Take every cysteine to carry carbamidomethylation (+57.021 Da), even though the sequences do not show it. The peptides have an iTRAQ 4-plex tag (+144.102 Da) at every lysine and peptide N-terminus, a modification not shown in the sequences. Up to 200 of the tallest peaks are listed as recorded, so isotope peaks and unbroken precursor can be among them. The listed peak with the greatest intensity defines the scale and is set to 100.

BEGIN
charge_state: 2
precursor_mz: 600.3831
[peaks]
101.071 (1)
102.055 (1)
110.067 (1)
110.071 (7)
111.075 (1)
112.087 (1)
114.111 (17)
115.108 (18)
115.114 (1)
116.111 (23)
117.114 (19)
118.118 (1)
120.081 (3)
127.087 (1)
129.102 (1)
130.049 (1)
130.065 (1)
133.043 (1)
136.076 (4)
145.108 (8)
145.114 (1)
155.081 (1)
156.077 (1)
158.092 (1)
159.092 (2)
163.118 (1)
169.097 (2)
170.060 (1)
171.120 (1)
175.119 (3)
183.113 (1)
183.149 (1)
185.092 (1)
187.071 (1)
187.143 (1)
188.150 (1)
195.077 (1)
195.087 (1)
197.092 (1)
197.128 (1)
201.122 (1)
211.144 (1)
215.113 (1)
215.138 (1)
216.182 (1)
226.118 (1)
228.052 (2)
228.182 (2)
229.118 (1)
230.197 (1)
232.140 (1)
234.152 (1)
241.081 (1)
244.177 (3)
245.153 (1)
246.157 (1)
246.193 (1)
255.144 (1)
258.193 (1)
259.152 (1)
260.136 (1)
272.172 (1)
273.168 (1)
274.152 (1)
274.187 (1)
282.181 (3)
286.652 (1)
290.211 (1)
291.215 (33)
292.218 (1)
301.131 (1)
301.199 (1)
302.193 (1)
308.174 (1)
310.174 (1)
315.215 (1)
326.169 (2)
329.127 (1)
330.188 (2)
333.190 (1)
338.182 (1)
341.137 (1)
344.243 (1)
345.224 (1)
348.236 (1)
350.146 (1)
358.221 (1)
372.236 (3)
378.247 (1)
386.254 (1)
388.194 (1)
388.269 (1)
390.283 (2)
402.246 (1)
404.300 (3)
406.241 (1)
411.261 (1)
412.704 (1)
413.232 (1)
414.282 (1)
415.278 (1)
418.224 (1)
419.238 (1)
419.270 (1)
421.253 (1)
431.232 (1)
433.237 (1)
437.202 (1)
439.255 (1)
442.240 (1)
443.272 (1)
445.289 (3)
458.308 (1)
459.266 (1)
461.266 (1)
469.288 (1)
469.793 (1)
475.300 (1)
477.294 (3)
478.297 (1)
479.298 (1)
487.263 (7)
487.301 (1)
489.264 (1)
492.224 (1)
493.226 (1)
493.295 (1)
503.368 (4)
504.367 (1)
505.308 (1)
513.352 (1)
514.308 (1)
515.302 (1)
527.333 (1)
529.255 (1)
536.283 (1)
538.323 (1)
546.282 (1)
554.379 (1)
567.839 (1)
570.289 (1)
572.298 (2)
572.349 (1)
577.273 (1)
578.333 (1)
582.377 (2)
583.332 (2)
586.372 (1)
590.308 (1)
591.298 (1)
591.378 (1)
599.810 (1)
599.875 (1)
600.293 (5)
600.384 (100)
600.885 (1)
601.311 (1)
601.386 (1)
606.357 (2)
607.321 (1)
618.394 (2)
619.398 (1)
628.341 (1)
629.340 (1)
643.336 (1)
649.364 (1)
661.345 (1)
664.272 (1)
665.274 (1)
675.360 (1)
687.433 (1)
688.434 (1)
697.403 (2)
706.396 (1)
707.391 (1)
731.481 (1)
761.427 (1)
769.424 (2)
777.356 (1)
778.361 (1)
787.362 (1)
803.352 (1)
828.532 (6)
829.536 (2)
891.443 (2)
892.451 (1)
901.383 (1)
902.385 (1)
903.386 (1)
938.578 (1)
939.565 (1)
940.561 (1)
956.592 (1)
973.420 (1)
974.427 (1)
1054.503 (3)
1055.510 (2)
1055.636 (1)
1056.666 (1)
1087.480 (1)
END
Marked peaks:
* 291.22 = y1
* 390.28 = y2
* 503.37 = y3
* 618.39 = y4
* 731.48 = y5
* 828.53 = y6
* 956.59 = y7
* 244.18 = b1
* 372.24 = b2
* 469.29 = b3
* 582.38 = b4
* 697.40 = b5
* 274.19 = y1-NH3
* 938.58 = y7-H2O
* 939.57 = y7-NH3
* 469.79 = y7-H2O²⁺
* 216.18 = a1
* 344.24 = a2
* 554.38 = a4
* 591.38 = precursor-H2O²⁺
* 600.38 = precursor²⁺
* 326.17 = internal PLD
* 439.26 = internal PLDL
* 538.32 = internal PLDLV
* 101.07 = imm Q
* 145.11 = intact tag
* 114.11 = reporter ion
* 115.11 = reporter ion
* 115.11 = reporter ion
* 116.11 = reporter ion
* 117.11 = reporter ion
* 118.12 = reporter ion iso1
* 292.22 = y1 iso1
* 504.37 = y3 iso1
* 600.89 = precursor²⁺ iso1
* 601.39 = precursor²⁺ iso2
* 619.40 = y4 iso1
* 829.54 = y6 iso1
* 940.56 = y7-NH3 iso1
Likeliest peptide: VQPLDLVK
ID confidence: 0.99
PTMs: only the fixed ones
Elemental formula: C50[13C]6H98N12[15N]2O14
Precursor error: -1.0 ppm
Intensity explained: 63%
Bond coverage: 7 of 7
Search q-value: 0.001
Protein's organism: Mus musculus
Precursor neutral mass: 1198.752 Da
Peptide ends: one end was not made by the enzyme
Order not shown by the fragments: none

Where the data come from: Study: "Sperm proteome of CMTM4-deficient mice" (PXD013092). Sample origin: Mus musculus. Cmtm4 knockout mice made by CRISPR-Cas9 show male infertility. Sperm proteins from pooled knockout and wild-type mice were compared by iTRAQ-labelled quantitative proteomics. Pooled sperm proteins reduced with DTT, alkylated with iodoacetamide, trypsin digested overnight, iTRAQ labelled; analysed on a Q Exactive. The sample: material: sperm; itraq mix: Cmtm4 knockout and wild type. Protein digestion was performed with trypsin. Data were collected on Q Exactive.